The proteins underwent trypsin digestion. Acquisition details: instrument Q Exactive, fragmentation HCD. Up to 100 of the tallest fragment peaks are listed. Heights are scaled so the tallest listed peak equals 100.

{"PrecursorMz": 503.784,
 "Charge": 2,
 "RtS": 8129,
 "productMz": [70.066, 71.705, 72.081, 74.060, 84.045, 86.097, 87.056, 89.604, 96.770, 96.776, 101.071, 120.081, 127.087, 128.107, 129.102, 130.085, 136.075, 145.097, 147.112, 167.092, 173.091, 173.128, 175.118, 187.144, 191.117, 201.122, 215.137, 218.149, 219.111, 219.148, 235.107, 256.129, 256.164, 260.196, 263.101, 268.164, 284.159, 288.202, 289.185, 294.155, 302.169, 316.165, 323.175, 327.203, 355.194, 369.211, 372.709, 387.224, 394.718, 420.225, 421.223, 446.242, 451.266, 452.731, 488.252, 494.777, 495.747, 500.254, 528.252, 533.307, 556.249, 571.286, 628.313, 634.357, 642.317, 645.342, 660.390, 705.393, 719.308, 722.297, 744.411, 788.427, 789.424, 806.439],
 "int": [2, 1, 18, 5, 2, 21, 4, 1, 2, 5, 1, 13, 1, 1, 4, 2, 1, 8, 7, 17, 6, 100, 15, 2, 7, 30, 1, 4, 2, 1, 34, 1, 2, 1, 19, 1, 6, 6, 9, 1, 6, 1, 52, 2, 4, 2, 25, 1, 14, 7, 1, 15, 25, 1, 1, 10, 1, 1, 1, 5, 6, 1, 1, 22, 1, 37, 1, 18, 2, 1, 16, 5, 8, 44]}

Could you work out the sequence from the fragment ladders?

Precursor m/z 503.784 at 2+ works out to 1005.553 Da neutral mass.

Start at 19.018 (water plus a proton) and follow the y series from the C-terminus:
y1 147.112: +128.094 = K
y2 218.149: +71.037 = A
y3 289.185: +71.036 = A
y4 420.225: +131.040 = M
y5 533.307: +113.082 = L/I
y6 634.357: +101.050 = T
y7 705.393: +71.036 = A
y8 806.439: +101.046 = T
Last y -> MH+ (whole peptide): 200.12 = tentatively L/I + S, or T + V, order unknown

Here is the b series, read from the N-terminus and starting from a proton (1.007):
b2 201.122: +200.115 = tentatively L/I + S, or T + V, order unknown
b3 302.169: +101.047 = T

The steps fix <gap 200.115>TATLMAAK, where a mass stands for residues that they leave open. L = Leu or Ile.

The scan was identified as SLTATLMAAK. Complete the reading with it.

SL weighs 200.116, for the gap of 200.115.
The peptide's calculated mass is 1005.553 Da.

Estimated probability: 99%
Fragment assignments: {"173.128": "a_2", "806.439": "y_8", "201.122": "b_2", "634.357": "y_6", "86.097": "imm. L/I", "705.393": "y_7", "394.718": "y_8-H2O(2+)", "494.777": "prec-H2O(2+)", "289.185": "y_3", "145.097": "internal TA-CO", "420.225": "y_4", "147.112": "y_1", "302.169": "b_3", "173.091": "internal TA", "284.159": "b_3-H2O", "788.427": "y_8-H2O", "74.060": "imm. T", "533.307": "y_5", "129.102": "y_1-H2O", "218.149": "y_2", "355.194": "b_4-H2O", "130.085": "y_1-NH3", "187.144": "internal LT-CO", "316.165": "internal LMA", "215.137": "internal LT", "387.224": "internal LTAT"}